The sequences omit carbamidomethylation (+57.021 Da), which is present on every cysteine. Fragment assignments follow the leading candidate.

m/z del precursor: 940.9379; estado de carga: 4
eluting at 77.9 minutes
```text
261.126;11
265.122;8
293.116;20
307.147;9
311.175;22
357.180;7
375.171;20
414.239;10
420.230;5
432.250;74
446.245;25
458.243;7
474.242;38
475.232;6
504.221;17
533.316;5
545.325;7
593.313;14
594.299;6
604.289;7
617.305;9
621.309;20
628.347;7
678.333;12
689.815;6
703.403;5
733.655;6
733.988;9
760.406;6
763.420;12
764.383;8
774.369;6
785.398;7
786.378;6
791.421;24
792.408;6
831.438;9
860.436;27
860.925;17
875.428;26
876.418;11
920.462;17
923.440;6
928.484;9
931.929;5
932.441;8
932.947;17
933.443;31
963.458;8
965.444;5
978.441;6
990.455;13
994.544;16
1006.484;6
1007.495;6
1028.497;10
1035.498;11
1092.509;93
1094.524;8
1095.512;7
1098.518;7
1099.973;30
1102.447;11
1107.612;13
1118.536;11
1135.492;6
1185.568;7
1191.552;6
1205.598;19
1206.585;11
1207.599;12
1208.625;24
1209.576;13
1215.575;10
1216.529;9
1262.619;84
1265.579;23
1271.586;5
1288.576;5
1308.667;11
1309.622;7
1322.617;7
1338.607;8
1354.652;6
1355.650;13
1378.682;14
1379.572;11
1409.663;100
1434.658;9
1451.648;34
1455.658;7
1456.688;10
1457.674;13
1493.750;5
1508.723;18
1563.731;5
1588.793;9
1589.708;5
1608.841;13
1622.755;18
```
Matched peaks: 785.398 [y6], 1098.518 [y9 +PTD], 1185.568 [y10 +S], 1322.617 [y11 +H], 965.444 [y15++], 1099.973 [y18++ +PGD], 733.655 [y18+++], 1135.492 [y19++ +A], 1102.447 [b9], 689.815 [b11++ +IY], 1288.576 [b21++], 733.988 [y18+++ M+1]
First choice: EGNELYHCVIYLAPGDYHCFHSPTDWTVSHR (confidence 90%)
Chemical formula: C168H234N46O50S2
Calculated monoisotopic mass: 3759.6623 Da
Matched intensity: 7%
Cleavages seen: 9 of 30
Species: Homo sapiens
Residues whose order the peaks leave open: E1-V9, I10-Y11, P14-D16, Y17-F20, P23-D25, W26-R31

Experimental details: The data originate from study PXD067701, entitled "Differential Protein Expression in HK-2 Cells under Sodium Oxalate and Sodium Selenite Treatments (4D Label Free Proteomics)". Sample from Homo sapiens. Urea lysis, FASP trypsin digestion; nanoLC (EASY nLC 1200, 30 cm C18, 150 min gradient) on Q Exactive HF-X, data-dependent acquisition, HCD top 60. Conditions of this sample: strain: HK-2; material: cells. The protease here was trypsin. Peptide fragmentation: HCD.